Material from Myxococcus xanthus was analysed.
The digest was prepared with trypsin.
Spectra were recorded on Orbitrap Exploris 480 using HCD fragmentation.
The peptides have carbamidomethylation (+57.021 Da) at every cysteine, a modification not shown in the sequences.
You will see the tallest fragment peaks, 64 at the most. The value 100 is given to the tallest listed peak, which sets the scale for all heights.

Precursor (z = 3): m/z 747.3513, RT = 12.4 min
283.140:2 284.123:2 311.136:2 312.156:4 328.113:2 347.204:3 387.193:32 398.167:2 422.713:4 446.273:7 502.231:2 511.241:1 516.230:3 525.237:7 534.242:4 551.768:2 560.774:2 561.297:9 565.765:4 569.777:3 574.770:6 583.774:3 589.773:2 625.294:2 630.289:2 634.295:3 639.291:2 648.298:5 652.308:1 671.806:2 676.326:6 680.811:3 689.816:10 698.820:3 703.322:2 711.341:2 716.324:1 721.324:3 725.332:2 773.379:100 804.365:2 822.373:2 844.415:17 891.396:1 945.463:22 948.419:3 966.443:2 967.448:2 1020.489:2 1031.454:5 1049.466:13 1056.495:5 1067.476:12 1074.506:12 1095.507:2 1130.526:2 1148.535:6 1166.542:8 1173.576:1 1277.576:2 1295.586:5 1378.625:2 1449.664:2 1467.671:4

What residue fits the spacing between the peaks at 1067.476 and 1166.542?
The gap comes to 99.066. The residue that fits is valine (V), residue mass 99.068.

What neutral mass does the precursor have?
The m/z less the proton mass (1.00728), all multiplied by 3, is 2239.032 Da.

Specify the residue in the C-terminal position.
R = arginine.

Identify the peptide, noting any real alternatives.
EAGASPHATSGTVETAPDDVATR (99%)

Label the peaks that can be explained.
284.123: internal APD
311.136: b4-H2O
328.113: internal PDD
347.204: y3
387.193: y7^2
398.167: b5-H2O
422.713: y8^2
446.273: y4
525.237: b12-H2O^2
534.242: b12^2
561.297: y5
574.770: b13-H2O^2
583.774: b13^2
639.291: b14-H2O^2
648.298: b14^2
676.326: y6
689.816: b15-H2O^2
698.820: b15^2
703.322: b8-H2O
721.324: b8
725.332: b16-H2O^2
773.379: y7
804.365: b9-H2O
822.373: b9
844.415: y8
891.396: b10-H2O
945.463: y9
948.419: b11-H2O
1020.489: y21^2
1049.466: b12-H2O
1056.495: y10-H2O
1067.476: b12
1074.506: y10
1148.535: b13-H2O
1166.542: b13
1173.576: y11
1277.576: b14-H2O
1295.586: b14
1378.625: b15-H2O
1449.664: b16-H2O
1467.671: b16

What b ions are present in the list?
b8, b9, b12, b13, b14, b15 and b16.